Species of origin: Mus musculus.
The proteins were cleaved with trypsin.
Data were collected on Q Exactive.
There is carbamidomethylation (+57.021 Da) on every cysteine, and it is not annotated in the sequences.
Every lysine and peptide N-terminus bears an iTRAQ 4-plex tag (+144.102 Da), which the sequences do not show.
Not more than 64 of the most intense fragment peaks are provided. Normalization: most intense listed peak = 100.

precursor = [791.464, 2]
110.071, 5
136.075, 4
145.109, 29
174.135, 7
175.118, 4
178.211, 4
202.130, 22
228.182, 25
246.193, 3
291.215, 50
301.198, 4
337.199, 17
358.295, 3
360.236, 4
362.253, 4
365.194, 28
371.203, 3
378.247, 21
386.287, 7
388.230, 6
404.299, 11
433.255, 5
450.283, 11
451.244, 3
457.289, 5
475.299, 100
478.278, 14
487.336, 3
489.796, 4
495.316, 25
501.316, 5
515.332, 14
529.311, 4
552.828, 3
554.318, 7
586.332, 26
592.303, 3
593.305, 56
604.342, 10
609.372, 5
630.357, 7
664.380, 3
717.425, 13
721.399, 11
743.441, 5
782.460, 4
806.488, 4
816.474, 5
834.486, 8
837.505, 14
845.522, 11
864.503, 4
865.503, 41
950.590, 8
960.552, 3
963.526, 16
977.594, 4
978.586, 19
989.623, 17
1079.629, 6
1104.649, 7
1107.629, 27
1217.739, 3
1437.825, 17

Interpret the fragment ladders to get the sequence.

The precursor's neutral mass is 1580.913 Da, given m/z 791.464 and charge 2+.

From a start of water plus a proton (19.018), the y ions read from the C-terminal end:
y1 291.215: +272.197 = K(+144.10)
y2 378.247: +87.032 = S
y3 475.299: +97.052 = P
y4 604.342: +129.043 = E
y5 717.425: +113.083 = L/I
y6 989.623: +272.198 = K(+144.10)
y7 1104.649: +115.026 = D
y8 1217.739: +113.090 = L/I
From the final y ion to the whole peptide (MH+): 364.18 = possibly G + Y, after taking off the terminal +144.10 (order not shown)

b ladder from the N-terminus, baseline proton = 1.007:
b1 202.130: +201.123 = G with the terminal +144.10
b2 365.194: +163.064 = Y
b3 478.278: +113.084 = L/I
b4 593.305: +115.027 = D
b5 865.503: +272.198 = K(+144.10)
b6 978.586: +113.083 = L/I
b7 1107.629: +129.043 = E
Mass difference, last b ion to MH+ minus H2O: 456.28 = residues not identified by this step

The assignment is GYLDKLEPSK, and calculation gives its mass as 1580.914 Da. The ladders do not distinguish L from I.

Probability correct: 0.99
Labelled peaks:
m/z 136.08: imm(Y)
m/z 145.11: intact tag
m/z 174.14: a1
m/z 202.13: b1
m/z 291.22: y1
m/z 337.20: a2
m/z 358.30: KL-CO internal
m/z 360.24: y2-H2O
m/z 365.19: b2
m/z 378.25: y2
m/z 386.29: KL internal
m/z 388.23: DK internal
m/z 433.26: b5++
m/z 450.28: a3
m/z 457.29: y3-H2O
m/z 475.30: y3
m/z 478.28: b3
m/z 489.80: b6++
m/z 495.32: y6++
m/z 501.32: LDK internal
m/z 515.33: KLE internal
m/z 552.83: y7++
m/z 554.32: b7++
m/z 586.33: y4-H2O
m/z 593.31: b4
m/z 604.34: y4
m/z 609.37: y8++
m/z 630.36: DKLE internal
m/z 664.38: YLDK internal
m/z 717.43: y5
m/z 782.46: precursor-H2O++
m/z 837.51: a5
m/z 865.50: b5
m/z 950.59: a6
m/z 978.59: b6
m/z 989.62: y6
m/z 1079.63: a7
m/z 1104.65: y7
m/z 1107.63: b7
m/z 1217.74: y8